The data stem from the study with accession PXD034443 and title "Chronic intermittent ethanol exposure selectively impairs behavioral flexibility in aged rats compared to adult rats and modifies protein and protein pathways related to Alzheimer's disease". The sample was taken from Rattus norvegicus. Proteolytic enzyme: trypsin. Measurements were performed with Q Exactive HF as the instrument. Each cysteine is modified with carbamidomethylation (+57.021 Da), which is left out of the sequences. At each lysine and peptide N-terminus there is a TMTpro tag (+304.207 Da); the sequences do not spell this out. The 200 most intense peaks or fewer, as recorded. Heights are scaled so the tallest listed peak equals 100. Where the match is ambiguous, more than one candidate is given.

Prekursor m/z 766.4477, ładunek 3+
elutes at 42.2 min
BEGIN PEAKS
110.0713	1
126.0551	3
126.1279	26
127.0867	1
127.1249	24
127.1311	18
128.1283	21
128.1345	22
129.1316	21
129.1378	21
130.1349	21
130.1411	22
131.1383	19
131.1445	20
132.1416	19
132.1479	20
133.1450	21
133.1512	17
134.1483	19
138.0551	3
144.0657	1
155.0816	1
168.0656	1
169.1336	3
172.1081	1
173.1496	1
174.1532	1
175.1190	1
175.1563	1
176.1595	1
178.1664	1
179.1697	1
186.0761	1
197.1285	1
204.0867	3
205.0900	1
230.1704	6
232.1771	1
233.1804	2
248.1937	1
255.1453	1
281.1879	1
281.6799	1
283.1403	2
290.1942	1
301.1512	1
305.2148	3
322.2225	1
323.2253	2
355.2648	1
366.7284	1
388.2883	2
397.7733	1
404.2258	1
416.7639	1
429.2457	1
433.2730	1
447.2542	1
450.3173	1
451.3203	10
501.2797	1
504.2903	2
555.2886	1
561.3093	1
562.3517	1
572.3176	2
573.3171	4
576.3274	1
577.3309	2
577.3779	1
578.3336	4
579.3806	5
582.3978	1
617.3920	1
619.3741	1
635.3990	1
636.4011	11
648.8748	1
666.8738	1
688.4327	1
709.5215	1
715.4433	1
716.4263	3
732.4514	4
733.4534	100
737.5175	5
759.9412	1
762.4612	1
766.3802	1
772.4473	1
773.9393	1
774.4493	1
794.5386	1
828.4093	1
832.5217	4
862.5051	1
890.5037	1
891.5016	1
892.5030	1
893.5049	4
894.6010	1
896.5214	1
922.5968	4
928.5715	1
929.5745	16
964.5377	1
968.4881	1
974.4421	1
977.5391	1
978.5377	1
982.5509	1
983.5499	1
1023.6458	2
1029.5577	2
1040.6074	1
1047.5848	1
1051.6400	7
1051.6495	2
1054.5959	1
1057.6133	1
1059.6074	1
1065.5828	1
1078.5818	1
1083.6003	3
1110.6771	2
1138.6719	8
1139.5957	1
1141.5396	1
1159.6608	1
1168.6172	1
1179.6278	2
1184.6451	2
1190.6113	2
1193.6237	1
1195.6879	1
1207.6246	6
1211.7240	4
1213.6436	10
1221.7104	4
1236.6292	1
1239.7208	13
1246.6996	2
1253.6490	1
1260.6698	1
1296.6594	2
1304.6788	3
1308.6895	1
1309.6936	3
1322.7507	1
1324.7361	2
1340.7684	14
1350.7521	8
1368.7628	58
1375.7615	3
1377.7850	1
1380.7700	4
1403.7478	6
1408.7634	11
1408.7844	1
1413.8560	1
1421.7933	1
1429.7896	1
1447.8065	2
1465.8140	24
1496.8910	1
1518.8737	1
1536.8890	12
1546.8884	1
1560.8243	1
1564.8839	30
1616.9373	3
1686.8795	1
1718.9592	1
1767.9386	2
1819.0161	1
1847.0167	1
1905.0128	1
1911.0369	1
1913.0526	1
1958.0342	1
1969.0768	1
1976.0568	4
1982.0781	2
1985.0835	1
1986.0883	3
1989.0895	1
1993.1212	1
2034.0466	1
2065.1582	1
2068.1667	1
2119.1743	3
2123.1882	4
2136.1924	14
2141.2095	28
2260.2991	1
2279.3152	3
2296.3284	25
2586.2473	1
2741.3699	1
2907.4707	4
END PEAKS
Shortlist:
- KGQESTEPVPGQK (prob. 99%)
Mods: only the fixed ones | Calculated monoisotopic mass: 2296.3208 Da | Precursor error: +0.2 ppm | Bonds covered: 12 of 12 | Protein: Translation initiation factor eIF2B subunit gamma (Eif2b3, P70541) | Neutral mass: 2296.321 Da
Fragment assignments: 451.3203 (y1), 579.3806 (y2), 290.1942 (y2 2+), 636.4011 (y3), 733.4534 (y4), 832.5217 (y5), 416.7639 (y5 2+), 929.5745 (y6), 1159.6608 (y8), 1246.6996 (y9), 1560.8243 (y12), 737.5175 (b1), 794.5386 (b2), 397.7733 (b2 2+), 922.5968 (b3), 1051.6400 (b4), 1138.6719 (b5), 1239.7208 (b6), 1368.7628 (b7), 1465.8140 (b8), 1564.8839 (b9), 1718.9592 (b11), 1847.0167 (b12), 562.3517 (y2-NH3), 281.6799 (y2-NH3 2+), 619.3741 (y3-NH3), 715.4433 (y4-H2O), 716.4263 (y4-NH3), 1040.6074 (y7-H2O), 1221.7104 (b6-H2O), 1350.7521 (b7-H2O), 1447.8065 (b8-H2O), 773.9393 (b9-H2O 2+), 709.5215 (a1), 894.6010 (a3), 1023.6458 (a4), 1110.6771 (a5), 1211.7240 (a6), 1340.7684 (a7), 1536.8890 (a9), 1819.0161 (a12), 127.0867 (internal-PG-CO), 155.0816 (internal-PG), 169.1336 (internal-PV-CO), 197.1285 (internal-PV), 283.1403 (internal-PGQ), 305.2148 (whole tag), 126.1279 (reporter), 127.1249 (reporter), 127.1311 (reporter), 128.1283 (reporter), 128.1345 (reporter), 129.1316 (reporter), 129.1378 (reporter), 130.1349 (reporter), 130.1411 (reporter), 131.1383 (reporter), 131.1445 (reporter), 132.1416 (reporter), 132.1479 (reporter), 133.1450 (reporter), 133.1512 (reporter), 134.1483 (reporter)